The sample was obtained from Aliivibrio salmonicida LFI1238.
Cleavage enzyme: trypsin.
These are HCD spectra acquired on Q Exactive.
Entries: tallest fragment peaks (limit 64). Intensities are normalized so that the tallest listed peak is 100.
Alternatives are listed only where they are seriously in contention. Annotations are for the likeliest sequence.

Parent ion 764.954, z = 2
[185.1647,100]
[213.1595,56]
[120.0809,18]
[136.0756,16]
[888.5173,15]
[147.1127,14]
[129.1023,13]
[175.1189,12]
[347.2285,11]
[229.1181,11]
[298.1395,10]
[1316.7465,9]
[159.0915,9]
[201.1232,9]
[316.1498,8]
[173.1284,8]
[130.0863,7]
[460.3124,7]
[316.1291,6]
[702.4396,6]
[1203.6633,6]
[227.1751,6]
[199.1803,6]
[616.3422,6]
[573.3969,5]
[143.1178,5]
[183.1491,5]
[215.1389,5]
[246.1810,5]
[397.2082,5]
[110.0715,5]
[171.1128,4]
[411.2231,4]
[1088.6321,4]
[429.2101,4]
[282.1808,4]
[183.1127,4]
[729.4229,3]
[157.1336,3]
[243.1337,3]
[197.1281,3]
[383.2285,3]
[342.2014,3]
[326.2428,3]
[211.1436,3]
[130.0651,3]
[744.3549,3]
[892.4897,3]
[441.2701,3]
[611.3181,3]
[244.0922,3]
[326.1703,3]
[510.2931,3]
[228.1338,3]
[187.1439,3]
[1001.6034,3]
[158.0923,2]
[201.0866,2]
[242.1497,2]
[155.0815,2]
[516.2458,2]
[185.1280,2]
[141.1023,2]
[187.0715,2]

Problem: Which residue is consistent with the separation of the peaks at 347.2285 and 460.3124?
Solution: Delta = 113.0839; match: leucine or isoleucine (L/I) (residue mass 113.0841).

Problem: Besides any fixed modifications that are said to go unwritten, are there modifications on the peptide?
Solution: None to report.

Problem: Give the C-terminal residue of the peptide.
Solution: Lysine (K).

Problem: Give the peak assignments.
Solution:
y1-H2O+ 129.10
y1-NH3+ 130.09
y1+ 147.11
imm. W 159.09
int(SI-CO) 173.13
int(SI-H2O) 183.11
a2+ 185.16
int(LT-CO) 187.14
int(LT-H2O) 197.13
int(IL-CO) 199.18
int(SI) 201.12
b2+ 213.16
int(LT) 215.14
int(IL) 227.18
int(LD) 229.12
int(EL) 243.13
y2+ 246.18
int(LDS-H2O) 298.14
int(WE) 316.13
int(LDS) 316.15
b3+ 326.24
int(ILD) 342.20
y3+ 347.23
int(IWE) 429.21
b4+ 441.27
y4+ 460.31
b5-H2O+ 510.29
int(SIWE) 516.25
y5+ 573.40
y6+ 702.44
y7+ 888.52
y8+ 1001.60
y9+ 1088.63
y10+ 1203.66
y11+ 1316.75

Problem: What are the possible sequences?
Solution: VILDSIWELLTVK [0.99]

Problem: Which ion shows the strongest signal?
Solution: Identity of m/z 185.1647: a2+ - the first 2 residues (VI), charge 1+, minus CO.

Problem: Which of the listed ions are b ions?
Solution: b2, b3 and b4.

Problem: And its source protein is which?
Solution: Uncharacterized protein (VSAL_I2848, B6ENB4), residues 50 to 62.

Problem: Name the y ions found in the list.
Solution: y1, y2, y3, y4, y5, y6, y7, y8, y9, y10 and y11.